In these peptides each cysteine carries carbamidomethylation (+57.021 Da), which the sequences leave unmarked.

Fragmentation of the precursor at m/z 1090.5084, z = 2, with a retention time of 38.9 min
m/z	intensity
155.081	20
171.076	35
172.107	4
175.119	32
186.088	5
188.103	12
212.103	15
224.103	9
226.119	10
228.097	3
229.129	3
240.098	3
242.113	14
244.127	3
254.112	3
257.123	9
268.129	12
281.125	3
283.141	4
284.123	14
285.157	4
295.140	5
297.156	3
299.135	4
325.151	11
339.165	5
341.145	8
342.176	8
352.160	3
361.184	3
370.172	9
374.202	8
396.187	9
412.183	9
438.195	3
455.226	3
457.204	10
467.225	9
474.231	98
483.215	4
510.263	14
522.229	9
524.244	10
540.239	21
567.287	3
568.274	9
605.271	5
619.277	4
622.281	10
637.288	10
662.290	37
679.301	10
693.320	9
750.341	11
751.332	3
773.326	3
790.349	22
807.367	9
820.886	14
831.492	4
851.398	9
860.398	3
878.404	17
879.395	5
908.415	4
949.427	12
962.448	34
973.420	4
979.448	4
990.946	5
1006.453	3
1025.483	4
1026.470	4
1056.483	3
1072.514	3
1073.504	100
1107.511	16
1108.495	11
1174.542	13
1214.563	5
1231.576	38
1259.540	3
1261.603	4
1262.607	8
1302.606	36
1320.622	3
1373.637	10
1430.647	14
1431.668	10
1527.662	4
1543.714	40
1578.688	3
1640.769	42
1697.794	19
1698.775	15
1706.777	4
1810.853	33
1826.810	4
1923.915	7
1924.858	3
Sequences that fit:
  GAAGP[+15.9949]P[+15.9949]GPP[+15.9949]GAAGTP[+15.9949]GLQGMP[+15.9949]GER (leaning)
Identified fragments:
mz,ion
155.081,internal-GP
171.076,internal-GP[+15.9949]
172.107,a(3)+
175.119,y(1)+
186.088,internal-QG
229.129,a(4)+
242.113,internal-AGP[+15.9949]
257.123,b(4)+
268.129,internal-P[+15.9949]GP
284.123,internal-GP[+15.9949]P[+15.9949]
325.151,internal-GPP[+15.9949]G
339.165,internal-PP[+15.9949]GA
341.145,internal-GP[+15.9949]P[+15.9949]G
342.176,a(5)+
352.160,b(5)-H2O+
361.184,y(3)+
370.172,b(5)+
438.195,internal-P[+15.9949]GPP[+15.9949]G
455.226,a(6)+
457.204,y(4)-NH3+
467.225,internal-PP[+15.9949]GAAG
474.231,y(4)+
483.215,b(6)+
522.229,b(7)-H2O+
540.239,b(7)+
605.271,y(5)+
619.277,b(8)-H2O+
637.288,b(8)+
662.290,y(6)+
750.341,b(9)+
773.326,y(7)-NH3+
790.349,y(7)+
807.367,b(10)+
820.886,y(17)++
860.398,b(11)-H2O+
878.404,b(11)+
949.427,b(12)+
962.448,y(20)++
990.946,y(21)++
1006.453,b(13)+
1026.470,y(22)++
1056.483,y(10)-NH3+
1073.504,y(10)+
1107.511,b(14)+
1174.542,y(11)+
1214.563,y(12)-NH3+
1231.576,y(12)+
1259.540,b(16)-H2O+
1302.606,y(13)+
1373.637,y(14)+
1430.647,y(15)+
1543.714,y(16)+
1640.769,y(17)+
1697.794,y(18)+
1706.777,b(20)+
1810.853,y(19)+
1923.915,y(20)+

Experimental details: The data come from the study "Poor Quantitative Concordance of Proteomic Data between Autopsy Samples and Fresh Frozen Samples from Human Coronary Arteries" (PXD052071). The sample is from Homo sapiens. The peptides result from digestion with trypsin. Instrument: Q Exactive HF; fragmentation: HCD.